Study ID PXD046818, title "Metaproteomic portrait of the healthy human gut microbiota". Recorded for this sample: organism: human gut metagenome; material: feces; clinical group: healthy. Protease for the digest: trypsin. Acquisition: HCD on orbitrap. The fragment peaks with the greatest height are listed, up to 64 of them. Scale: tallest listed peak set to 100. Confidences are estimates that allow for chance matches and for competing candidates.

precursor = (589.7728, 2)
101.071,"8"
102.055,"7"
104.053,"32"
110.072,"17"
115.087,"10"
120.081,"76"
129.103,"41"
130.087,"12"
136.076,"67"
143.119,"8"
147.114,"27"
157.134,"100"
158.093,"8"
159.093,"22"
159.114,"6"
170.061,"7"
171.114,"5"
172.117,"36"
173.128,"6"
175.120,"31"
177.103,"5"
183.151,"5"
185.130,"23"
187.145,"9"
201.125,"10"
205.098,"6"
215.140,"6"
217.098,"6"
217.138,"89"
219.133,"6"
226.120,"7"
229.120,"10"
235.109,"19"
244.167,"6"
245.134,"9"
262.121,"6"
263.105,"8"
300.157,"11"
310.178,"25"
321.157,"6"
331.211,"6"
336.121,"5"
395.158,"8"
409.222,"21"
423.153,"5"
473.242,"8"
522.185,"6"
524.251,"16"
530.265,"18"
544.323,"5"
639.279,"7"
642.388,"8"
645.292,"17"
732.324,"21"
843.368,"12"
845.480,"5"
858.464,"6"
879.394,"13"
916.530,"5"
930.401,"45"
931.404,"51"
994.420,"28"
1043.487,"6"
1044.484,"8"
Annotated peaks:
y1 +K 147.11
y2 +Y 310.18
y3 +Y 473.24
y4 +G 530.27
y5 +D 645.29
y6 +S 732.32
y7 +F 879.39
y8 +D 994.42
b2 +AI 185.13
b3 +D 300.16
y1-H2O 129.10
y1-NH3 130.09
a2 157.13
int DGY 336.12
int SDGY 423.15
F immonium 120.08
Y immonium 136.08
Assignment: AIDFSDGYYK [confident, 99%]
Modified residues: none | Calculated mass: 1177.5292 Da | Error: +1.6 ppm | Cleavages seen: 8 of 9 | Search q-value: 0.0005